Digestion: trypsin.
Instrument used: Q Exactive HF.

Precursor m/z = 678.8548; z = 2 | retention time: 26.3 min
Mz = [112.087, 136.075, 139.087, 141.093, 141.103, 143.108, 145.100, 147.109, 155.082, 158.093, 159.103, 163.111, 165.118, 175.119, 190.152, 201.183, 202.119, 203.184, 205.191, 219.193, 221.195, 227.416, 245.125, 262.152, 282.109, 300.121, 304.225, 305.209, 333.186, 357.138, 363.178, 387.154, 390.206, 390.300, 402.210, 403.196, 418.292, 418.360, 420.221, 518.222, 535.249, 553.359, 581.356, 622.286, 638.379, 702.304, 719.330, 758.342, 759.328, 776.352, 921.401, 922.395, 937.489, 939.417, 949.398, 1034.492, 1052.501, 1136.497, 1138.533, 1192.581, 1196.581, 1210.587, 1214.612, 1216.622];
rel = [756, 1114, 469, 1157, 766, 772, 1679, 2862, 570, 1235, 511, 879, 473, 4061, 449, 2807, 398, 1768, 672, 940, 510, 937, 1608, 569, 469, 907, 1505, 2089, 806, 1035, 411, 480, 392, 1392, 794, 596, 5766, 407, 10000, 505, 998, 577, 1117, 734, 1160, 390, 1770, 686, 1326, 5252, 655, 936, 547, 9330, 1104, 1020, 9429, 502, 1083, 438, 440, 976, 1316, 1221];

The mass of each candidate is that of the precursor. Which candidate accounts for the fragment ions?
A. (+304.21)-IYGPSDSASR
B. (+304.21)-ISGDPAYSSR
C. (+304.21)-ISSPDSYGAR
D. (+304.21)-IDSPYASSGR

A
How many b and y ions does each candidate match? 13 for A, 4 for B, 3 for C and 3 for D.

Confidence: confident, 99%
Identified fragments: imm(R-NH3) (112.087) | imm(Y) (136.075) | int GP (155.082) | y1-NH3 (158.093) | y1 (175.119) | y2-NH3 (245.125) | y2 (262.152) | int PSD-H2O (282.109) | int PSD (300.121) | y3 (333.186) | int GPSD (357.138) | int PSDS (387.154) | a1 (390.300) | y4-H2O (402.210) | y4-NH3 (403.196) | b1 (418.292) | y4 (420.221) | y5-NH3 (518.222) | y5 (535.249) | a2 (553.359) | b2 (581.356) | y6 (622.286) | b3 (638.379) | y7-NH3 (702.304) | y7 (719.330) | y8-H2O (758.342) | y8-NH3 (759.328) | y8 (776.352) | y9-H2O (921.401) | y9-NH3 (922.395) | b6 (937.489) | y9 (939.417)